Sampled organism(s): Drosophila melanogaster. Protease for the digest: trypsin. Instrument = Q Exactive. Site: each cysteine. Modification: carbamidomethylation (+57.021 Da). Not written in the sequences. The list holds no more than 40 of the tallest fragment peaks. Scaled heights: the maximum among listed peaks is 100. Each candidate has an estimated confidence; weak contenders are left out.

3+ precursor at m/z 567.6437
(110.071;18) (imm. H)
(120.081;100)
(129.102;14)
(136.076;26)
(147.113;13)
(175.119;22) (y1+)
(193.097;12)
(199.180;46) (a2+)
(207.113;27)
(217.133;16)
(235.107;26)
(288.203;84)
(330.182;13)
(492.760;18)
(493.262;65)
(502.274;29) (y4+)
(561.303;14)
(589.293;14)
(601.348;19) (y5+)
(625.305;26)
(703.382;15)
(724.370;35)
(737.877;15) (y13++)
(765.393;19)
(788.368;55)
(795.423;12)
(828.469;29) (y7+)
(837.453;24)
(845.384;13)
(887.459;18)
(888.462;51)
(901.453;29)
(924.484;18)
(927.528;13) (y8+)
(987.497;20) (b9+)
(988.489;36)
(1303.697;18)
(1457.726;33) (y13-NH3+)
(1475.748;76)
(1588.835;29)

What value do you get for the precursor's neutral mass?
Using (m/z − 1.00728) × 3, the mass is 1699.909 Da.

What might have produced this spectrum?
* LLGDHTHVNLVNVNR (prob. 0.99)

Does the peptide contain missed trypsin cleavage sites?
No, none.

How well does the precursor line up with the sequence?
Expected m/z 567.6445; deviation -1.5 ppm.

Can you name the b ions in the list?
b9.